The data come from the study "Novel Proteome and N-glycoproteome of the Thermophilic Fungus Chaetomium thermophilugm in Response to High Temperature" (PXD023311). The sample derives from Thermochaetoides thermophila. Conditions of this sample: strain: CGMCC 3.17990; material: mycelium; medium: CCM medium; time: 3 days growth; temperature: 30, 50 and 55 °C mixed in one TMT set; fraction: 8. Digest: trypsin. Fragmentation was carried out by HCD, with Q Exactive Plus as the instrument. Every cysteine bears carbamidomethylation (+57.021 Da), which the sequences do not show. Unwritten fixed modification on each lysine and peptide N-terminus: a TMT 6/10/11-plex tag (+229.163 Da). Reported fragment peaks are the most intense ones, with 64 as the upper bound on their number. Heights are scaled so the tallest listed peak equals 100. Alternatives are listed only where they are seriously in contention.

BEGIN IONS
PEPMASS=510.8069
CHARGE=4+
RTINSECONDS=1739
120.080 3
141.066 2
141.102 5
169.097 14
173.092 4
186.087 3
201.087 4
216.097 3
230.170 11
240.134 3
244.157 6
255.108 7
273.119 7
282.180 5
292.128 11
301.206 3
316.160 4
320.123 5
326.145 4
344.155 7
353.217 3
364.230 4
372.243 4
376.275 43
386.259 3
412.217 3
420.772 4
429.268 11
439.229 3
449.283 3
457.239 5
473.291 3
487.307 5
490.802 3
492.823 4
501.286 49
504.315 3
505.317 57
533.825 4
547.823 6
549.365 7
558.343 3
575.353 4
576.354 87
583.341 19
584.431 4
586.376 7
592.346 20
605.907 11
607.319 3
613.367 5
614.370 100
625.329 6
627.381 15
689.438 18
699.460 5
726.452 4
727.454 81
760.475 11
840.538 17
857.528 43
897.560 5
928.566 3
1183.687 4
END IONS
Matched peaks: 141.10 [AP-CO internal] | 169.10 [AP internal] | 173.09 [AE-CO internal] | 186.09 [NA internal] | 201.09 [AE internal] | 216.10 [TN internal] | 230.17 [tag ion] | 240.13 [APA internal] | 244.16 [y2-H2O²⁺] | 255.11 [GTN-H2O internal] | 273.12 [GTN internal] | 282.18 [PAI internal] | 301.21 [b1] | 344.16 [GTNA internal] | 353.22 [APAI internal] | 372.24 [b2] | 376.28 [y1] | 429.27 [y6²⁺] | 473.29 [a3] | 487.31 [y2-H2O] | 501.29 [b3] | 505.32 [y2] | 558.34 [y3-H2O] | 576.35 [y3] | 586.38 [a4] | 614.37 [b4] | 689.44 [y4] | 699.46 [a5] | 727.45 [b5] | 760.48 [y5] | 840.54 [b6] | 857.53 [y6] | 897.56 [b7] | 928.57 [y7] | 1183.69 [b10]
Possible identities:
  AAELLLGTNAPAIAEK	0.99
Modifications: only the fixed ones
Molecular formula: C86[13C]8H160N20[15N]2O27
Explained intensity: 79%
Bond coverage: 14 of 15
Protein: Aspartate aminotransferase (CTHT_0031520, G0S4M3)
Position in protein: 120-135
Order taken from the database: T8-N9